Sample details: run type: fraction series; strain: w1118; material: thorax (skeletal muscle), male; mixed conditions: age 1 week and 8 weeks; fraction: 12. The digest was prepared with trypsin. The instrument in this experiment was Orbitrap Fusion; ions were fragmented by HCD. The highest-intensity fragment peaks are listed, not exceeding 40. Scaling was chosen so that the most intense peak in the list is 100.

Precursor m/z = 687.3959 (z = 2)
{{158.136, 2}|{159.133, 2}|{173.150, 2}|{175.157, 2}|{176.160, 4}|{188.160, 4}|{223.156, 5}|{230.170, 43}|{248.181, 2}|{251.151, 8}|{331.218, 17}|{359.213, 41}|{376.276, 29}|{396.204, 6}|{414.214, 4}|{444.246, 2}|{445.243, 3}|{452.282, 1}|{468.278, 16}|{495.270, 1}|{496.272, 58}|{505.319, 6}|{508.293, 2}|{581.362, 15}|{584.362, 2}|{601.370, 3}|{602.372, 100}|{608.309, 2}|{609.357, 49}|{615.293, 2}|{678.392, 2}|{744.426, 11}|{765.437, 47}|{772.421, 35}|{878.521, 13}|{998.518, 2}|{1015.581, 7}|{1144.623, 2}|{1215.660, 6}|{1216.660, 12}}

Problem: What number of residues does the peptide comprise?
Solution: It contains 7 residues.

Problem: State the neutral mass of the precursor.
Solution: Using (m/z − 1.00728) × 2, the mass is 1372.777 Da.

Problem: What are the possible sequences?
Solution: [TMT6plex]-EHLYPEK[TMT6plex]
Conf.: 99%

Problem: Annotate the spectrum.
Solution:
m/z 376.276: y1
m/z 505.319: y2
m/z 602.372: y3
m/z 765.437: y4
m/z 878.521: y5
m/z 1015.581: y6
m/z 508.293: y6^2
m/z 359.213: b1
m/z 496.272: b2
m/z 609.357: b3
m/z 772.421: b4
m/z 998.518: b6
m/z 584.362: y3-H2O
m/z 331.218: a1
m/z 468.278: a2
m/z 581.362: a3
m/z 744.426: a4
m/z 678.392: parent-H2O^2
m/z 223.156: int(HL-CO)
m/z 251.151: int(HL)
m/z 414.214: int(HLY)
m/z 230.170: cleaved tag

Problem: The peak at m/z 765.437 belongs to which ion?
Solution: That peak, m/z 765.437, is y4: the last 4 residues (YPEK), charge 1+.

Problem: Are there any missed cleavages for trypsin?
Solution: It has none.

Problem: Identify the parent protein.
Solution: Short-chain specific acyl-CoA dehydrogenase, mitochondrial (Arc42, Q9VDT1), residues 56 to 62.

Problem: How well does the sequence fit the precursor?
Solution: Calculated m/z 687.3951 implies an error of +1.2 ppm.